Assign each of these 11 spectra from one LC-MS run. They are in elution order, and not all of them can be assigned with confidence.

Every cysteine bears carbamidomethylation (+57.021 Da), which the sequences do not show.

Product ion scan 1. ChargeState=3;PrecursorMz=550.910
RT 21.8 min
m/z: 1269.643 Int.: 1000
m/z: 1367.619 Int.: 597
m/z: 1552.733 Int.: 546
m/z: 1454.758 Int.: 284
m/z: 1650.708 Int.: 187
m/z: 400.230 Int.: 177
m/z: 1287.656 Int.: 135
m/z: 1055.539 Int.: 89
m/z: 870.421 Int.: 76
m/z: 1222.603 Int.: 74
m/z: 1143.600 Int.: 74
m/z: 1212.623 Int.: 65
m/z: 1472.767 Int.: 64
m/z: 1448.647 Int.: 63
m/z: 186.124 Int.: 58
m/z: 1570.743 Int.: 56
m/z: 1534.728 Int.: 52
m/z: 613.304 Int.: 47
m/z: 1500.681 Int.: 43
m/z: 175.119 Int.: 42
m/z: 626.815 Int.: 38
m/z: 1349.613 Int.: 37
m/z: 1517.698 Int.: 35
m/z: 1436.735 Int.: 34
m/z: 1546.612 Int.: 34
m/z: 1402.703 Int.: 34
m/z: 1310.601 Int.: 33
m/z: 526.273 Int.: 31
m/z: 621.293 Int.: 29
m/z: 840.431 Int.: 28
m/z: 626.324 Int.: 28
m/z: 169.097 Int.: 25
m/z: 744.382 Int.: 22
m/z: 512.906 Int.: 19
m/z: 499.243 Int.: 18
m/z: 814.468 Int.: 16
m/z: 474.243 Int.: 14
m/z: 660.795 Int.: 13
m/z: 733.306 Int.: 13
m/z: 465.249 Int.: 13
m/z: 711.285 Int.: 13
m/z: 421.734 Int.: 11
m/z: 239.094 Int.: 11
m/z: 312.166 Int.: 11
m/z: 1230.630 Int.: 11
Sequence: GKGS(ph)FRGGLSGS(ph)PQR (prob. 98%)
Identified fragments: 175.12 is y1, 400.23 is y3, 711.29 is y6, 621.29 is y11 2+, 733.31 is y13 2+, 186.12 is b2, 526.27 is y5-H3PO4, 613.30 is y6-H3PO4, 840.43 is y9-H3PO4, 1143.60 is y11-H3PO4, 1310.60 is y12-H3PO4, 1367.62 is y13-H3PO4, 169.10 is b2-NH3, 312.17 is b4-H3PO4, 421.73 is b9-H3PO4 2+, 465.25 is b10-H3PO4 2+, 1650.71 is p

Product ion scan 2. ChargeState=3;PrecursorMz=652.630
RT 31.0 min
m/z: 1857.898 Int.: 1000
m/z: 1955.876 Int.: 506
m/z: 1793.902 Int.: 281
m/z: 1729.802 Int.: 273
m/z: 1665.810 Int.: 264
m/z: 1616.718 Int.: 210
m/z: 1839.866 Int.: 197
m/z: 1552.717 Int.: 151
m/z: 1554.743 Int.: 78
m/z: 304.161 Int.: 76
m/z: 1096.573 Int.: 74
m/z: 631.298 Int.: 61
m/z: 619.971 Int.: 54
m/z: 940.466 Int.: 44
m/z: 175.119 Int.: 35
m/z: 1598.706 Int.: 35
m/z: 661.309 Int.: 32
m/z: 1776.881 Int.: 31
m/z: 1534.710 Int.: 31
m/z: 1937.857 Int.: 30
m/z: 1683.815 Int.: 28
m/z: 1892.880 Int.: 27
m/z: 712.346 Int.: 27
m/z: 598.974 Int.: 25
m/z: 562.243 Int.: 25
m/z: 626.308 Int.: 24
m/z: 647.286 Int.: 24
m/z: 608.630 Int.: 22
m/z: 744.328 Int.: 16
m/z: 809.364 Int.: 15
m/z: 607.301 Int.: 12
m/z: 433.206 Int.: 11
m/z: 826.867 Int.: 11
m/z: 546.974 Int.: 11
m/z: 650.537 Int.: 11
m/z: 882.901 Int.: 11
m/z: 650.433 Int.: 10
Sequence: KLEM(ox)EDRPLS(ph)VEEER (prob. 99%)
Identified fragments: 175.12 is y1, 304.16 is y2, 433.21 is y3, 562.24 is y4, 661.31 is y5, 826.87 is b13 2+, 940.47 is y8-H3PO4, 1096.57 is y9-H3PO4, 1616.72 is y13-H3PO4, 1729.80 is y14-H3PO4, 744.33 is b6-H2O, 1554.74 is b13-H3PO4, 1683.82 is b14-H3PO4, 619.97 is p-H3PO4 3+, 631.30 is p-CH4SO 3+, 1955.88 is p

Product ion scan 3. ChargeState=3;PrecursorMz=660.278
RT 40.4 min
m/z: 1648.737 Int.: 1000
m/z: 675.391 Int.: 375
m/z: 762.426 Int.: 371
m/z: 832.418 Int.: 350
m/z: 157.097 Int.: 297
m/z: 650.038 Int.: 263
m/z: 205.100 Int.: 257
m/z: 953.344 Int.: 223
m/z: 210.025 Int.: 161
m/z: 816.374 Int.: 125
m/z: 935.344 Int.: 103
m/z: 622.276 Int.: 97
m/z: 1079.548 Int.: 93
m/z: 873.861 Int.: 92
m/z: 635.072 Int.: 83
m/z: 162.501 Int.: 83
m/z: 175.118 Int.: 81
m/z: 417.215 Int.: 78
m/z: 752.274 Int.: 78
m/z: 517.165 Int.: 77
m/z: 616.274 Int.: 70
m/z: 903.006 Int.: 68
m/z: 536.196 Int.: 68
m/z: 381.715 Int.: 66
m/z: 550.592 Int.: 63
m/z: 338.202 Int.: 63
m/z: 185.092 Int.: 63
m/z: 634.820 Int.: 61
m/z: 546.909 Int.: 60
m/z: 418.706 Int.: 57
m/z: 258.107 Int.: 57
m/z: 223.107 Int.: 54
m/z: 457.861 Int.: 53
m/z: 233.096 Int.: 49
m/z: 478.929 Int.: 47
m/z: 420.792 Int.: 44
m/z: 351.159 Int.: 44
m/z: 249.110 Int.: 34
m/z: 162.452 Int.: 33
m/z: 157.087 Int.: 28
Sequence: TMS(ph)NEQESTESPFQKR (prob. 80%); TMSNEQES(ph)TESPFQKR (prob. 5%)
The fragments leave the site open.
Identified fragments under the best match: 175.12 is y1, 675.39 is y5, 338.20 is y5 2+, 762.43 is y6, 381.72 is y6 2+, 1079.55 is y9, 873.86 is y14 2+, 233.10 is b2, 1648.74 is y14-H3PO4, 205.10 is a2, 157.10 is internal SP-CO, 185.09 is internal SP, 258.11 is internal EQ

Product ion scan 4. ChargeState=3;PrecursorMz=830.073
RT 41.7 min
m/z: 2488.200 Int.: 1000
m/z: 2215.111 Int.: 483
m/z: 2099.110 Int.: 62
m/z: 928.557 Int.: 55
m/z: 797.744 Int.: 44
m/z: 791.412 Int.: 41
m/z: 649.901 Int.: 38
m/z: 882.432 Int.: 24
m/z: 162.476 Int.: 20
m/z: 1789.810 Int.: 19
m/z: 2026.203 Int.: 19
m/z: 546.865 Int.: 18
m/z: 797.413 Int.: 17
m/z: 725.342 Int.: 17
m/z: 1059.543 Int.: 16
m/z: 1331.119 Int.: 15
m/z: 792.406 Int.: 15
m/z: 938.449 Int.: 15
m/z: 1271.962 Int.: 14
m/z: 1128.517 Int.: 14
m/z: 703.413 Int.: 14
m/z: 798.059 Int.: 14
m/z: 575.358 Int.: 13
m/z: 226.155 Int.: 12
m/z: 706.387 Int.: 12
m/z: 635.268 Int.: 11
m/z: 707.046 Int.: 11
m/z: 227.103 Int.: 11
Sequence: SGEPPKEPEVQQSS(ph)PKQSLLSR (prob. 75%); SGEPPKEPEVQQS(ph)SPKQSLLSR (prob. 15%)
The fragments leave the site open.
Identified fragments under the best match: 575.36 is y5, 703.41 is y6, 928.56 is y8, 882.43 is y15 2+, 1059.54 is y18 2+, 2215.11 is y19, 725.34 is b7, 938.45 is y16-NH3 2+, 797.41 is p-H3PO4 3+, 2488.20 is p, 797.74 is p-H3PO4 3+ 13C

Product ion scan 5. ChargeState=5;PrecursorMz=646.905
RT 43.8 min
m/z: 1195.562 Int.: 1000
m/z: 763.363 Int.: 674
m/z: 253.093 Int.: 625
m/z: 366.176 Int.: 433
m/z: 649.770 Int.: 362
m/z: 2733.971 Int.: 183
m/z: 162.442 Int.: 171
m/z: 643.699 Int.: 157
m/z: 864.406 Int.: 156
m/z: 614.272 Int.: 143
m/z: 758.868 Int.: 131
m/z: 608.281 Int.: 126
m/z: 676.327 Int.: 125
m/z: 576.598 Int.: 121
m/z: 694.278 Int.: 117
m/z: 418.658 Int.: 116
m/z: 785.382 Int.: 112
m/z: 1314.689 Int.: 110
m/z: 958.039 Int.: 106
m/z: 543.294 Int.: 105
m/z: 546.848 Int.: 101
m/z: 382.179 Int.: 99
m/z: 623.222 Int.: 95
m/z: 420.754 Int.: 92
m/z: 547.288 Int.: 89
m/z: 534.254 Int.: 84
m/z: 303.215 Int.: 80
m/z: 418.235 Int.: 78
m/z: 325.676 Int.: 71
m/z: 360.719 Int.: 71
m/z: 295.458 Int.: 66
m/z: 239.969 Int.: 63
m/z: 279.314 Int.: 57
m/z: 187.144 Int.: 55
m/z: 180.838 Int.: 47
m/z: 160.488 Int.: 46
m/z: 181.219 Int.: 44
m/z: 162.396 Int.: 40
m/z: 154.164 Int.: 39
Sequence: DHIVGYHEHDSLLDHKEEEALSEEDRK (prob. 90%)
Identified fragments: 303.22 is y2, 418.24 is y3, 547.29 is y4, 676.33 is y5, 763.36 is y6, 382.18 is y6 2+, 253.09 is b2, 366.18 is b3, 758.87 is b13 2+

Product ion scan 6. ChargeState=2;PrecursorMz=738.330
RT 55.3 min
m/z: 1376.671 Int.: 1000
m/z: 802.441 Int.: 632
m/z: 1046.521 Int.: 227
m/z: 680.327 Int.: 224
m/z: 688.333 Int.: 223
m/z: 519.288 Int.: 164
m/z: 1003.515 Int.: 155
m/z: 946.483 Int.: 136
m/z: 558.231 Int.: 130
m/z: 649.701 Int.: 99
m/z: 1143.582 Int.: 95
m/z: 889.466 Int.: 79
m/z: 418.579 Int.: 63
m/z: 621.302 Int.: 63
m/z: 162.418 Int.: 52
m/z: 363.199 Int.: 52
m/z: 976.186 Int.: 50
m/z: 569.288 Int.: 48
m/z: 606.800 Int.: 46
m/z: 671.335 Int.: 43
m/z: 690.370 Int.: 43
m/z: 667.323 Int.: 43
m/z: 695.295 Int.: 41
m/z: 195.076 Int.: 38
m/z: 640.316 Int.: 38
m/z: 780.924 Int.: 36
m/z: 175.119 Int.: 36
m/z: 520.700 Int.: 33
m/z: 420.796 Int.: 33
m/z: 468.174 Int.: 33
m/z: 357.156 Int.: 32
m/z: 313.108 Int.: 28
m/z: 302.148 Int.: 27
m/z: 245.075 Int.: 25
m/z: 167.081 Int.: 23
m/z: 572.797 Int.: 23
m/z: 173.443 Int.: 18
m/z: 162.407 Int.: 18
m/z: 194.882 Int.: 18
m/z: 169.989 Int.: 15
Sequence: FGTS(ph)GGSPSVGVTSR (prob. 50%); FGT(ph)SGGSPSVGVTSR (prob. 50%)
The fragments leave the site open.
Identified fragments under the best match: 175.12 is y1, 363.20 is y3, 519.29 is y5, 802.44 is y8, 889.47 is y9, 1003.52 is y11

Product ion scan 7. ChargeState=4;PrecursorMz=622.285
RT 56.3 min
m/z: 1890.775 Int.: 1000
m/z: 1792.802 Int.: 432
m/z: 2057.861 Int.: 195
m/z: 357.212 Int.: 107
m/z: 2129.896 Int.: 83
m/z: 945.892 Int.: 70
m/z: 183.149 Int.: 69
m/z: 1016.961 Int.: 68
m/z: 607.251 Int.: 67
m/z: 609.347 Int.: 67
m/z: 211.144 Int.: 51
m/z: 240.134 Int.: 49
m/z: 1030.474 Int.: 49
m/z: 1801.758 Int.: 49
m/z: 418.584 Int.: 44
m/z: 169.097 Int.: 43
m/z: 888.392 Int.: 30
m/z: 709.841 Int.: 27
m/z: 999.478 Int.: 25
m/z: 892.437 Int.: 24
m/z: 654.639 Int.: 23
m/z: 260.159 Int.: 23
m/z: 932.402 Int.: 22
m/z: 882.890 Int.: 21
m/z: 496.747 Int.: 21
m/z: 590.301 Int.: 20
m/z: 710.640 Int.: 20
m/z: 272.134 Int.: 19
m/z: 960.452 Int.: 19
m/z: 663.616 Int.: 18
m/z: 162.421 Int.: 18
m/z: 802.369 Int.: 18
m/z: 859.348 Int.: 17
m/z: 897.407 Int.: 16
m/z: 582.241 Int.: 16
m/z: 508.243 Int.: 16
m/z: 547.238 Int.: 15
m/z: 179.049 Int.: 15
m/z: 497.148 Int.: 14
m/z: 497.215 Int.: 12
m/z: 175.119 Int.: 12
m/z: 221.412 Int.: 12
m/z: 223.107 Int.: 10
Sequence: RDS(ph)KWQNVHFHCSGAPAAPLQ (prob. 55%); RDSKWQNVHFHCS(ph)GAPAAPLQ (prob. 30%)
The fragments leave the site open.
Identified fragments under the best match: 260.16 is y2, 357.21 is y3, 960.45 is y17 2+, 272.13 is b2, 607.25 is b14 3+, 1890.78 is b15, 945.89 is b15 2+, 2129.90 is b18, 710.64 is b18 3+, 1792.80 is b15-H3PO4, 169.10 is internal AP, 183.15 is internal PL-CO, 211.14 is internal PL, 240.13 is internal APA

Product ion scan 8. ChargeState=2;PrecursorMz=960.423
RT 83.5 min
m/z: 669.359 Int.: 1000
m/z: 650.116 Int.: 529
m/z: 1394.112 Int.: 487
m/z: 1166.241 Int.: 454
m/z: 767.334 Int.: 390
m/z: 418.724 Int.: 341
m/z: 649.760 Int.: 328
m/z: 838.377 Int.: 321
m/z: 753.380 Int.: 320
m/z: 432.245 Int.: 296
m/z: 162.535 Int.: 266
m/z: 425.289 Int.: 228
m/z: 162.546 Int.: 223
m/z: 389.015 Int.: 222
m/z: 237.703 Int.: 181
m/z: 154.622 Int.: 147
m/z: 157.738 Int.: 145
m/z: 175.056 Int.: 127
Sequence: ILDSGS(ph)LTQSAPAS(ph)PTSK (prob. 25%); ILDS(ph)GSLTQSAPAS(ph)PTSK (prob. 20%); ILDSGSLT(ph)QSAPAS(ph)PTSK (prob. 10%)
The fragments leave the site open.
Identified fragments under the best match: 432.25 is y4, 767.33 is y7, 838.38 is y8, 669.36 is y7-H3PO4

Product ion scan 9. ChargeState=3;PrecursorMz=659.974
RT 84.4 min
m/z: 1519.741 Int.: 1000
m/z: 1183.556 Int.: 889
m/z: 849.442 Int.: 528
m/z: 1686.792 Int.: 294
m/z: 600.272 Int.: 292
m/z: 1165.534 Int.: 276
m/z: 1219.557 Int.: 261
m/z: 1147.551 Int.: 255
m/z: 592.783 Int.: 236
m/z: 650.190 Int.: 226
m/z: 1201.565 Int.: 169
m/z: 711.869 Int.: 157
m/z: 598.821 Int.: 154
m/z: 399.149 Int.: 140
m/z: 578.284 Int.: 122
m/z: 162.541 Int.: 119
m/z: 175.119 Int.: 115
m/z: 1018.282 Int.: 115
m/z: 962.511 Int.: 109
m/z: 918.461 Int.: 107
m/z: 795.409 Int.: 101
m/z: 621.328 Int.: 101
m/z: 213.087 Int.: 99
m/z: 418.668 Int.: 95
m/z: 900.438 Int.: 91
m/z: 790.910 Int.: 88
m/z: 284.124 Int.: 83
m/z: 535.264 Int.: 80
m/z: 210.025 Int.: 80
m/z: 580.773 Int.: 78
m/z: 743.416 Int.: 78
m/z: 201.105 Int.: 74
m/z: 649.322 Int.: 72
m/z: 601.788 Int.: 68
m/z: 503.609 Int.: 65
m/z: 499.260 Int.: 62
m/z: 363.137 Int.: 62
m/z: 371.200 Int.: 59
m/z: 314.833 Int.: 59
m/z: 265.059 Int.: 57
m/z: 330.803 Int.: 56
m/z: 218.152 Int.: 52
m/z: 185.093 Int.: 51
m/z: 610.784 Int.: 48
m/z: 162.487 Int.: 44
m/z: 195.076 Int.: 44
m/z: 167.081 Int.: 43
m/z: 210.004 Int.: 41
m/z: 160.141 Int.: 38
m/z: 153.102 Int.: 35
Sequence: GSFPS(ph)PEPHISLTTGSQR (prob. 80%); GS(ph)FPSPEPHISLTTGSQR (prob. 10%)
The fragments leave the site open.
Identified fragments under the best match: 175.12 is y1, 649.32 is y6, 849.44 is y8, 598.82 is y11 2+, 711.87 is y13 2+, 1686.79 is y15

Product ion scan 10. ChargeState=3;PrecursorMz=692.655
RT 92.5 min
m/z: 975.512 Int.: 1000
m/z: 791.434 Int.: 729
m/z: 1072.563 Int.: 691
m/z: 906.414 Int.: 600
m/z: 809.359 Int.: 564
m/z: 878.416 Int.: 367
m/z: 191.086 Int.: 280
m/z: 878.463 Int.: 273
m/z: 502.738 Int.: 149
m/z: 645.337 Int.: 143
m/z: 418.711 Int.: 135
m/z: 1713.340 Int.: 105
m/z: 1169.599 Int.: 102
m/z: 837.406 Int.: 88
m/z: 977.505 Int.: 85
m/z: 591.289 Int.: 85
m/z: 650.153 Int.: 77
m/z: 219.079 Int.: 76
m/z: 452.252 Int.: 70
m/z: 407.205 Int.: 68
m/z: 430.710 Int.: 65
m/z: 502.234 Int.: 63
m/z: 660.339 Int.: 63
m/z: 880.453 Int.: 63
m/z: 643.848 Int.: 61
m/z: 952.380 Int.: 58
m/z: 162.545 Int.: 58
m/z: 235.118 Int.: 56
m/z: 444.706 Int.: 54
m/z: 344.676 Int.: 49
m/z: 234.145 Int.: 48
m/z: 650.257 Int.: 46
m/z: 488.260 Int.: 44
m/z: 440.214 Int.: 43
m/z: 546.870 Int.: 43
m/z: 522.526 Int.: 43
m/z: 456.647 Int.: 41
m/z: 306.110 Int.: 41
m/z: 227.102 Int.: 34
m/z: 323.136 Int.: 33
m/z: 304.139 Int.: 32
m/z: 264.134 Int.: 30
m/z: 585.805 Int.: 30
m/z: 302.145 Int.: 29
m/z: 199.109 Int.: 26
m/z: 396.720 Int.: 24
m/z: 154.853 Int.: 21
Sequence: SMSPHSIS(ph)PPPSPEIFASK (prob. 90%); SMSPHS(ph)ISPPPSPEIFASK (prob. 5%)
The fragments leave the site open.
Identified fragments under the best match: 234.15 is y2, 452.25 is y4, 791.43 is y7, 878.46 is y8, 975.51 is y9, 488.26 is y9 2+, 1072.56 is y10, 1169.60 is y11, 837.41 is y15 2+, 219.08 is b2, 306.11 is b3, 880.45 is y17-H3PO4 2+, 809.36 is b8-H3PO4, 906.41 is b9-H3PO4, 502.23 is b10-H3PO4 2+, 191.09 is a2, 199.11 is internal PE-CO, 227.10 is internal PE, 235.12 is internal PH

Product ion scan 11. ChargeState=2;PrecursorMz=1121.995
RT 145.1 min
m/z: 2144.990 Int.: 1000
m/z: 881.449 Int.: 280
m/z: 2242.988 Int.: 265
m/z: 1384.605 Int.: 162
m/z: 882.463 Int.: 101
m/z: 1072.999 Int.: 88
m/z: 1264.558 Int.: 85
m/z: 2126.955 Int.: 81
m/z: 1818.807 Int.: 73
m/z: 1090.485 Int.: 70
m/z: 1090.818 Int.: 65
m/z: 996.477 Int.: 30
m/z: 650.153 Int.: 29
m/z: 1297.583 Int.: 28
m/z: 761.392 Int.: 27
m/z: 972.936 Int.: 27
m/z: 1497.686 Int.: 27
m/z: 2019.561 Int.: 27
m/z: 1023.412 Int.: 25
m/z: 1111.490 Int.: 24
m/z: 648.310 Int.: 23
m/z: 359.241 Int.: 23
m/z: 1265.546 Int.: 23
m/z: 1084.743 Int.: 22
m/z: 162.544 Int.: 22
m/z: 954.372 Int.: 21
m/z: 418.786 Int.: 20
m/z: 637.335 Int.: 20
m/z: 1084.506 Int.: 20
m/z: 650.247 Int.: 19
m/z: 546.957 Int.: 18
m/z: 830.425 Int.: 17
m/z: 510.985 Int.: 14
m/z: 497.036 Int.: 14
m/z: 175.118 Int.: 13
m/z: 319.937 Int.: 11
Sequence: SLGS(ph)PSHLSWDDPFYDIAR (prob. 55%); SLGSPS(ph)HLSWDDPFYDIAR (prob. 25%); S(ph)LGSPSHLSWDDPFYDIAR (prob. 15%)
The fragments leave the site open.
Identified fragments under the best match: 175.12 is y1, 359.24 is y3, 637.34 is y5, 881.45 is y7, 996.48 is y8, 1111.49 is y9, 1297.58 is y10, 1384.61 is y11, 1497.69 is y12, 972.94 is y17-H3PO4 2+, 648.31 is b7-H3PO4, 761.39 is b8-H3PO4, 1264.56 is b12-H3PO4, 1073.00 is p-H3PO4 2+

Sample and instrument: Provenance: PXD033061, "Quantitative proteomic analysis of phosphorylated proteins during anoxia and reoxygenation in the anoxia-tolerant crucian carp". Sample organism: Carassius carassius. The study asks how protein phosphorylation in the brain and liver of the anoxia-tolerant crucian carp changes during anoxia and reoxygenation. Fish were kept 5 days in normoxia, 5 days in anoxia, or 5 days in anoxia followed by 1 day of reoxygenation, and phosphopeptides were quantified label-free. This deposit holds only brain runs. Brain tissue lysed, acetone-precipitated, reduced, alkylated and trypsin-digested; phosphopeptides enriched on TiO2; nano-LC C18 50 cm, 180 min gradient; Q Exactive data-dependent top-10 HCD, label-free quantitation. The sample: material: brain; extract: phosphopeptides (TiO2 enrichment). Proteolysis was carried out with trypsin. Acquired on Q Exactive.